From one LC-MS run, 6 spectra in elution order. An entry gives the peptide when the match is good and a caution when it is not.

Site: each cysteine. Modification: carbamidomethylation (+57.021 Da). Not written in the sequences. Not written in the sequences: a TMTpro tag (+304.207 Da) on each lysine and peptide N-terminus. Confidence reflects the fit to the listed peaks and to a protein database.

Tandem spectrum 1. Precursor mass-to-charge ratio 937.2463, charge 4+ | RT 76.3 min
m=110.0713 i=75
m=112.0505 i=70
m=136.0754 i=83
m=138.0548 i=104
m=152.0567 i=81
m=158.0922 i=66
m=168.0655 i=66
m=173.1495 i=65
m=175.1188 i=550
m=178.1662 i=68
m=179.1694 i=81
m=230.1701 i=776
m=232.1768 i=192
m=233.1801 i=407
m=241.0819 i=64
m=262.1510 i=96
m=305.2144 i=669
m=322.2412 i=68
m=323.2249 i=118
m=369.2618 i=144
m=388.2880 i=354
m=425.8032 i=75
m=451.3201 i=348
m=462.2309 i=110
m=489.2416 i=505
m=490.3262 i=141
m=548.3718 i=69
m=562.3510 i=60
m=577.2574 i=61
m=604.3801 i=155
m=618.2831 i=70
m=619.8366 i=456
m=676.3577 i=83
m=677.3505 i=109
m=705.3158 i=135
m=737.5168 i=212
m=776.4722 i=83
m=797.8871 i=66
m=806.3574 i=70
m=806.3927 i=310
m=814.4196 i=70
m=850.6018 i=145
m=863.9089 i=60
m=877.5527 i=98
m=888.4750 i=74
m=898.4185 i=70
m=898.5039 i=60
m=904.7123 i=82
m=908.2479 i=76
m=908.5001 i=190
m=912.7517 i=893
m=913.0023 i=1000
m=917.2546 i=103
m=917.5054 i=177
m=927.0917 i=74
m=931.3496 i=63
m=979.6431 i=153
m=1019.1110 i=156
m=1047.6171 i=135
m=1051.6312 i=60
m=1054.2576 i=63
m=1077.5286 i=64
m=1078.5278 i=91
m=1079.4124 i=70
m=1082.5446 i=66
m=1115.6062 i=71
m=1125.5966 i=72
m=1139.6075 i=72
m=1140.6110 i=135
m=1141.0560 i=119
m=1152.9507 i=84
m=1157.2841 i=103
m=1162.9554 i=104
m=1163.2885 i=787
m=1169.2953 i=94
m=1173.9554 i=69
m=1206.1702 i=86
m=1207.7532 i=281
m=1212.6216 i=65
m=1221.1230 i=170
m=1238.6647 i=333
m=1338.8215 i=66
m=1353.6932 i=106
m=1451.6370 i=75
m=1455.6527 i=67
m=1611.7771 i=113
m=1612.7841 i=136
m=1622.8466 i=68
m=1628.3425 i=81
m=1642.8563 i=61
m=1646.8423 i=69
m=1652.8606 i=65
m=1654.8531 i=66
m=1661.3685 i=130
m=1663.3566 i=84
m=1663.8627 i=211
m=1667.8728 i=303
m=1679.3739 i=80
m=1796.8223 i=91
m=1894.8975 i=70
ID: unidentified

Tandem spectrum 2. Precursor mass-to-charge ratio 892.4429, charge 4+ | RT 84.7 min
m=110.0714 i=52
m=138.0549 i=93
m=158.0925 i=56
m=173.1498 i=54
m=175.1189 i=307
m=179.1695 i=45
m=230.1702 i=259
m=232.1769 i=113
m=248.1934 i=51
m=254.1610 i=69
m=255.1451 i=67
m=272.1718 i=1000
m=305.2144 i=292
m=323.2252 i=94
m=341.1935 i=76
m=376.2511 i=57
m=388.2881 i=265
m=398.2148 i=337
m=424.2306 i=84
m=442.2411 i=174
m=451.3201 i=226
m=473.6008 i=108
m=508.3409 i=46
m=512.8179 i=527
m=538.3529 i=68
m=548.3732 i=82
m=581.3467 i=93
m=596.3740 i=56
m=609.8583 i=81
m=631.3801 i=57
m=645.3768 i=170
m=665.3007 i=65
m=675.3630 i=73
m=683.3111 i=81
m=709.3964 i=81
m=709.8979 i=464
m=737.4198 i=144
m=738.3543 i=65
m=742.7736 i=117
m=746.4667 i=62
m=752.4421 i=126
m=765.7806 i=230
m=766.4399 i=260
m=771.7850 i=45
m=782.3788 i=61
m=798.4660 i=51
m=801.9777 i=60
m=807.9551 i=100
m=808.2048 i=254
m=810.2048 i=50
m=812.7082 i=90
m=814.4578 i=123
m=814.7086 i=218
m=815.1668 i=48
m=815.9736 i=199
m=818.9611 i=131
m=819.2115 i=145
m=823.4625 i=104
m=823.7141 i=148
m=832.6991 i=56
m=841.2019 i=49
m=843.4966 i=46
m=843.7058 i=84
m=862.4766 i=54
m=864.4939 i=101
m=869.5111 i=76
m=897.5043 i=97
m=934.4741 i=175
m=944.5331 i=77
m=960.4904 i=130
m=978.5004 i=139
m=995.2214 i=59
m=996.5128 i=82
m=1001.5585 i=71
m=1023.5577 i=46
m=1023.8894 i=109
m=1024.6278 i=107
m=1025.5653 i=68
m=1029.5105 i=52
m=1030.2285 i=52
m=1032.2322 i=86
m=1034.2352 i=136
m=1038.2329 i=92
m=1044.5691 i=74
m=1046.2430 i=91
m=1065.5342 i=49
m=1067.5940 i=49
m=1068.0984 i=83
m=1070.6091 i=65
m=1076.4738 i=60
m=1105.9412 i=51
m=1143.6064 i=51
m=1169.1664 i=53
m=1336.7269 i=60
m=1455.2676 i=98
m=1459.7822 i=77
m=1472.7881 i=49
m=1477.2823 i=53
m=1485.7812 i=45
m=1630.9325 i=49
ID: AKTDHGAEIVYKS(ph)PVVS(ph)GDTS(ph)PR, probability 0.80 / AKTDHGAEIVY(ph)KS(ph)PVVSGDTS(ph)PR, probability 0.15
Positional isomers that this scan does not fully resolve.
From protein: Microtubule-associated protein tau (MAPT, P10636)
Taxon: Homo sapiens
Interpreted peaks (best match): 110.0714 = imm(H), 158.0925 = y1-NH3, 175.1189 = y1, 254.1610 = y2-H2O, 255.1451 = y2-NH3, 272.1718 = y2, 305.2144 = cleaved tag, 341.1935 = y3-H3PO4, 376.2511 = b1, 442.2411 = y4-H3PO4, 473.6008 = b8+++, 512.8179 = b4++, 581.3467 = b5++, 609.8583 = b6++, 645.3768 = b7++, 709.8979 = b8++, 742.7736 = b12+++, 766.4399 = b9++, 815.9736 = b10++, 897.5043 = b11++, 1024.6278 = b4, 1076.4738 = y10-H3PO4, 1630.9325 = b10

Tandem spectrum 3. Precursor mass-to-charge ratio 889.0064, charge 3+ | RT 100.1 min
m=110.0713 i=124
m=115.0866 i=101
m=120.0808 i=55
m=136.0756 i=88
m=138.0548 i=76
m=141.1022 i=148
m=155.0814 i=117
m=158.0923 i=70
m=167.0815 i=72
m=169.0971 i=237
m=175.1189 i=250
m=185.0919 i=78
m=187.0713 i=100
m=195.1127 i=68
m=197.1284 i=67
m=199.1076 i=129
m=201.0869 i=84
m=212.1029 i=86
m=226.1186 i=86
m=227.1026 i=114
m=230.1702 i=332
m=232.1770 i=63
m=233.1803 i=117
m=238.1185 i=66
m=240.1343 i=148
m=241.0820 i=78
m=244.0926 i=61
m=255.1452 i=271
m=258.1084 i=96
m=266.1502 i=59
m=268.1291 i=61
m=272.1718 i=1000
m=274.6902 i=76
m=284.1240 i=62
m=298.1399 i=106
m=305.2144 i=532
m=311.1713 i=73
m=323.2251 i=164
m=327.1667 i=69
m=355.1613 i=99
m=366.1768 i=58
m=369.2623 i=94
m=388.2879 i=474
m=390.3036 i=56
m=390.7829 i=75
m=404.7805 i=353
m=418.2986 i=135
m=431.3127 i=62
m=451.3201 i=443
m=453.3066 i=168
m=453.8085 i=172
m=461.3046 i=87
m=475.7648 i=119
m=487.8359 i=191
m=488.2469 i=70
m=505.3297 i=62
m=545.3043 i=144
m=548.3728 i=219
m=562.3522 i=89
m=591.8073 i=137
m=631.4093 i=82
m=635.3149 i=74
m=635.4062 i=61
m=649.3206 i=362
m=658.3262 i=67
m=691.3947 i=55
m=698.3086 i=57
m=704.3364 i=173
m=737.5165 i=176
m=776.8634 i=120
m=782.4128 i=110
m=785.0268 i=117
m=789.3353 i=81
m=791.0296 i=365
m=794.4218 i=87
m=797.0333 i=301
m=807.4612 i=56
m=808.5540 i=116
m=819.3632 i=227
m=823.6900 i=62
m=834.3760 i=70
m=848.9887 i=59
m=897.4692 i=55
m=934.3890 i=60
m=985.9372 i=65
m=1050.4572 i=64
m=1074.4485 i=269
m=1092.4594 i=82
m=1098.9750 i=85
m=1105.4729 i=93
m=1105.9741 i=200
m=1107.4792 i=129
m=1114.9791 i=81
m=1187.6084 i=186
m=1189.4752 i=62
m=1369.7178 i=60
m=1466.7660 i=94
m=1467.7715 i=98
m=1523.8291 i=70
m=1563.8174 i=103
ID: LSSSDRYS(ph)DAS(ph)DDS(ph)FSEPR, probability 0.98
PTMs: phosphorylation on S8, phosphorylation on S11 and phosphorylation on S14
Intensity explained: 29%
From protein: CTP synthase 2 (CTPS2, Q9NRF8)
Taxon: Homo sapiens
Interpreted peaks: 120.0808 = imm(F), 136.0756 = imm(Y), 158.0923 = y1-NH3, 175.1189 = y1, 255.1452 = y2-NH3, 272.1718 = y2, 305.2144 = cleaved tag, 390.3036 = a1, 418.2986 = b1, 475.7648 = b6++, 488.2469 = y4, 505.3297 = b2, 591.8073 = b8-H3PO4++, 635.3149 = y5, 649.3206 = b9-H3PO4++, 698.3086 = b9++, 704.3364 = y6-H3PO4, 794.4218 = b5, 819.3632 = y7-H3PO4, 934.3890 = y8-H3PO4

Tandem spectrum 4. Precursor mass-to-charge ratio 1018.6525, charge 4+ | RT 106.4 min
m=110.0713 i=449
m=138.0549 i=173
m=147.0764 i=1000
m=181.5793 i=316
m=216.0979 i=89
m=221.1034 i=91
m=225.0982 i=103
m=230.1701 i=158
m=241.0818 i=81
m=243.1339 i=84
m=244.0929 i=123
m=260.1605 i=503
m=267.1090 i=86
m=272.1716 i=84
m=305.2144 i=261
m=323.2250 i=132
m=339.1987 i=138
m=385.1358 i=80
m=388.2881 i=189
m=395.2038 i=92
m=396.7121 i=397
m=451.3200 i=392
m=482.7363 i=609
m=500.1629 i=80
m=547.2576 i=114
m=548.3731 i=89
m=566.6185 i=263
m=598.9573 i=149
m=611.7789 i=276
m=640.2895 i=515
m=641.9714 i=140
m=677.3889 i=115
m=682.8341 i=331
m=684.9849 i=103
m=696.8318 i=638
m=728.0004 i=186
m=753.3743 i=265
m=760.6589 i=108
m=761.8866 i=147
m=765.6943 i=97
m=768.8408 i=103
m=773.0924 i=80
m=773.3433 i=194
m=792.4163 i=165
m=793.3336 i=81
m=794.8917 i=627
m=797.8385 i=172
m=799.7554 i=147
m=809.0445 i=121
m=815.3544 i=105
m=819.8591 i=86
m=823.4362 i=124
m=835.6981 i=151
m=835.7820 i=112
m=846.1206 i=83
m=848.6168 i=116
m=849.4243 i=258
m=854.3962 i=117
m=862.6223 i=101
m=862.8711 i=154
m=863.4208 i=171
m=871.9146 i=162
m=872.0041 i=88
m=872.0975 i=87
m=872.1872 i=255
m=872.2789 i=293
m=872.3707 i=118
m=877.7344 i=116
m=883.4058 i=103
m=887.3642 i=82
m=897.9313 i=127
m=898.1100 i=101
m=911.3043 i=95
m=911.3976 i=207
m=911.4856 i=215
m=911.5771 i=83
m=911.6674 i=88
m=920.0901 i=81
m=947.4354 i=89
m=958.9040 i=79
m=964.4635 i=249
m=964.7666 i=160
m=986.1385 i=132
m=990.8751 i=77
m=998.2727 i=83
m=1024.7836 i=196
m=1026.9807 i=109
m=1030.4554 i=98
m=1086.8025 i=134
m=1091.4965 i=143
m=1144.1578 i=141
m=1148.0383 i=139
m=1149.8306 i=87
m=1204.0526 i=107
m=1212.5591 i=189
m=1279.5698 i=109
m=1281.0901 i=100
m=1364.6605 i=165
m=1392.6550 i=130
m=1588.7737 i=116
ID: TRDDGDEEGLLT(ph)HSEEELEHS(ph)QDT(ph)DADDGALQ, probability 0.40 / TRDDGDEEGLLT(ph)HS(ph)EEELEHS(ph)QDTDADDGALQ, probability 0.25 / TRDDGDEEGLLT(ph)HS(ph)EEELEHSQDT(ph)DADDGALQ, probability 0.25
Positional isomers that this scan does not fully resolve.
From protein: RNA-binding protein Raly (RALY, Q9UKM9)
Taxon: Homo sapiens
Interpreted peaks (best match): 110.0713 = imm(H), 147.0764 = y1, 216.0979 = int QD-CO, 225.0982 = int HS, 243.1339 = y2-NH3, 244.0929 = int QD, 260.1605 = y2, 267.1090 = int EH, 305.2144 = cleaved tag, 339.1987 = b3++, 396.7121 = b4++, 482.7363 = b6++, 547.2576 = b7++, 611.7789 = b8++, 640.2895 = b9++, 677.3889 = b3, 696.8318 = b10++, 753.3743 = b11++, 792.4163 = b4, 794.8917 = b12-H3PO4++, 863.4208 = b13-H3PO4++, 947.4354 = b6-NH3, 964.4635 = b6, 1279.5698 = b9, 1364.6605 = a10, 1392.6550 = b10, 1588.7737 = b12-H3PO4

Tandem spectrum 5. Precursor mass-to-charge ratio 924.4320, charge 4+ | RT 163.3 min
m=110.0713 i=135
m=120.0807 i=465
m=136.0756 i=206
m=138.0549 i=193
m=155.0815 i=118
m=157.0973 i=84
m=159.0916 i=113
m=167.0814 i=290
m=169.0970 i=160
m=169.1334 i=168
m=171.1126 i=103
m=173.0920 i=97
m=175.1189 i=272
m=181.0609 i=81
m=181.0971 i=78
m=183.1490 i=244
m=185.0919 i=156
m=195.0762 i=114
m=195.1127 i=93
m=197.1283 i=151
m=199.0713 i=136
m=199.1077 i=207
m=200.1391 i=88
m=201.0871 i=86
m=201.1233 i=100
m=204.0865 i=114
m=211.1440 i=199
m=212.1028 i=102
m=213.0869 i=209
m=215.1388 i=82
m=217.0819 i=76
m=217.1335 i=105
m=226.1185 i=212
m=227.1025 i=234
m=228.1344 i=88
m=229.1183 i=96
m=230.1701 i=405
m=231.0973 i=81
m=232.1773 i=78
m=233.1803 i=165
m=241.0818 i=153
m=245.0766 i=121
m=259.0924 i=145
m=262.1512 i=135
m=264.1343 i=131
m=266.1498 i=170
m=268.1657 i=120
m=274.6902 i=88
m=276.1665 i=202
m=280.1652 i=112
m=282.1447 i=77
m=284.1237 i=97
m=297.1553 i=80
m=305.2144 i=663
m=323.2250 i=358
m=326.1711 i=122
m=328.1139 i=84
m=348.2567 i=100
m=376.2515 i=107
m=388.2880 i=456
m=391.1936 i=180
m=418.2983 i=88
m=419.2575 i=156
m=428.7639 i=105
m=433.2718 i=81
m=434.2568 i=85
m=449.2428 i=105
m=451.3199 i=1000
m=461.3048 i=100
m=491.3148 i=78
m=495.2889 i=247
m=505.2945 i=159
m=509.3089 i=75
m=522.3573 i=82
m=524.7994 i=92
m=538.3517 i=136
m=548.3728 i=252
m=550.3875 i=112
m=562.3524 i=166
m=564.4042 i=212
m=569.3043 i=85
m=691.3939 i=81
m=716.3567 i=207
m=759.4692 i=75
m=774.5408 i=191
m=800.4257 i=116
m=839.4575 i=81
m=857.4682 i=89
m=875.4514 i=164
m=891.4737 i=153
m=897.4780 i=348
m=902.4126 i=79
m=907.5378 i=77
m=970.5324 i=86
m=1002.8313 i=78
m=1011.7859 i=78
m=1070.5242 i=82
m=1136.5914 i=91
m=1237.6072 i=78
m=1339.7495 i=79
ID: AEPPASPT(ph)PPS(ph)PPPPPSPPAS(ph)PSLPPAGAIDTR, probability 0.15 / AEPPASPT(ph)PPS(ph)PPPPPS(ph)PPASPSLPPAGAIDTR, probability 0.15 / AEPPASPT(ph)PPSPPPPPS(ph)PPAS(ph)PSLPPAGAIDTR, probability 0.15 / AEPPASPTPPS(ph)PPPPPS(ph)PPAS(ph)PSLPPAGAIDTR, probability 0.05
Positional isomers that this scan does not fully resolve.
Interpreted peaks (best match): 175.1189 = y1, 276.1665 = y2, 305.2144 = cleaved tag, 348.2567 = a1, 376.2515 = b1, 391.1936 = y3, 449.2428 = y9++, 505.2945 = b2, 800.4257 = y8, 839.4575 = b6-H2O, 857.4682 = b6, 897.4780 = y9

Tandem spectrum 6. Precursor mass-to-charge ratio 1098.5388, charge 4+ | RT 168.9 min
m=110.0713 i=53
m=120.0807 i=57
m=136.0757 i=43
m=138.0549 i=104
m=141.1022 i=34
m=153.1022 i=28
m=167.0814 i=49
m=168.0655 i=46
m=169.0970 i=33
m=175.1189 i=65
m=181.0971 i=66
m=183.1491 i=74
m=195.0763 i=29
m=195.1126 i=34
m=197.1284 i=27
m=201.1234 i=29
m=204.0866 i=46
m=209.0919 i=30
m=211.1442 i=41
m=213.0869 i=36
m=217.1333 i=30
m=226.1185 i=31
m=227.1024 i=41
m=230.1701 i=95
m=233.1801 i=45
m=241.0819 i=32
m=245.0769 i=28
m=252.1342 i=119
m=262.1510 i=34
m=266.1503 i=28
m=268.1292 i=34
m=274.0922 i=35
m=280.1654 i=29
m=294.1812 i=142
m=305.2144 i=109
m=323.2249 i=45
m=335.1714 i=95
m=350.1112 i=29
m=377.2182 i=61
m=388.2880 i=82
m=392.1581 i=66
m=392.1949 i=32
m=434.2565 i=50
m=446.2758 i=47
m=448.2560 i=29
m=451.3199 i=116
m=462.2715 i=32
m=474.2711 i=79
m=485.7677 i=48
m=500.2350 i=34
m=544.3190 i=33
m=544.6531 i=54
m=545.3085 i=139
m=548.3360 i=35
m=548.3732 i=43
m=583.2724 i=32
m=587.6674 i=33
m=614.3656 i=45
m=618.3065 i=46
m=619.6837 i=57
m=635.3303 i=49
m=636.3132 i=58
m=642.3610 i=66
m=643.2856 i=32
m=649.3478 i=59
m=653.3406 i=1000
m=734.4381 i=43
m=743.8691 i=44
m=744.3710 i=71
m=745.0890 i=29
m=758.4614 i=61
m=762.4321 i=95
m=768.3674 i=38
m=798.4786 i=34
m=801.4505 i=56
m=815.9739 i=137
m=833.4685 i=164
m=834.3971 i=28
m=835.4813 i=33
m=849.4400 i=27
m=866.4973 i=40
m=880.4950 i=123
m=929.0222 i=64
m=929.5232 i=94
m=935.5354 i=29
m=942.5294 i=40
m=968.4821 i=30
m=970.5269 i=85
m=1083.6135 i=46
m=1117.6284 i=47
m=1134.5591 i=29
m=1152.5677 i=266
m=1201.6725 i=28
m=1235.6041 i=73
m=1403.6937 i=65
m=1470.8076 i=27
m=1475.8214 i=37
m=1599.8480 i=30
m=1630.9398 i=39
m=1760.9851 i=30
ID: ESQLAHIKDEPPPLS(ph)PAPLT(ph)PAT(ph)PSSLDPFFSR, probability 0.85
PTMs: phosphorylation on S15, phosphorylation on T20 and phosphorylation on T23
Intensity explained: 61%
From protein: E3 ubiquitin-protein ligase HUWE1 (HUWE1, Q7Z6Z7)
Taxon: Homo sapiens
Interpreted peaks: 110.0713 = imm(H), 120.0807 = imm(F), 141.1022 = int PA-CO, 169.0970 = int PA, 175.1189 = y1, 183.1491 = int PL-CO, 195.1126 = int PP, 201.1234 = int SL, 209.0919 = int EP-H2O, 211.1442 = int PL, 213.0869 = int DP, 227.1024 = int EP, 245.0769 = int DE, 262.1510 = y2, 266.1503 = int PAP, 305.2144 = cleaved tag, 350.1112 = int T(ph)PA, 392.1581 = int PLT(ph), 392.1949 = y3-NH3, 434.2565 = b1, 485.7677 = b6++, 500.2350 = int PSSLD, 544.3190 = b9+++, 544.6531 = b9+++ 13C, 548.3360 = int KD, 618.3065 = y11-H3PO4++, 619.6837 = b11+++, 635.3303 = y5-H2O, 636.3132 = y5-NH3, 643.2856 = int PPLS(ph)PA, 649.3478 = b3, 653.3406 = y5, 734.4381 = a4, 758.4614 = b8++, 762.4321 = b4, 768.3674 = y6, 798.4786 = int HIKD, 815.9739 = b9++, 833.4685 = b5, 880.4950 = b10++, 929.0222 = b11++, 929.5232 = b11++ 13C, 942.5294 = a6, 968.4821 = y8, 970.5269 = b6, 1083.6135 = b7, 1134.5591 = y10-H2O, 1152.5677 = y10, 1235.6041 = y11-H3PO4, 1403.6937 = y13-H3PO4, 1630.9398 = b9

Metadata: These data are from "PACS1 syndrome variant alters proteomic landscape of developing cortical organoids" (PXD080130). The sample material stems from Homo sapiens. Conditions of this sample: material: cortical organoids. Peptides were produced with trypsin as the protease. The instrument was Orbitrap Fusion Lumos, and the fragmentation method was HCD.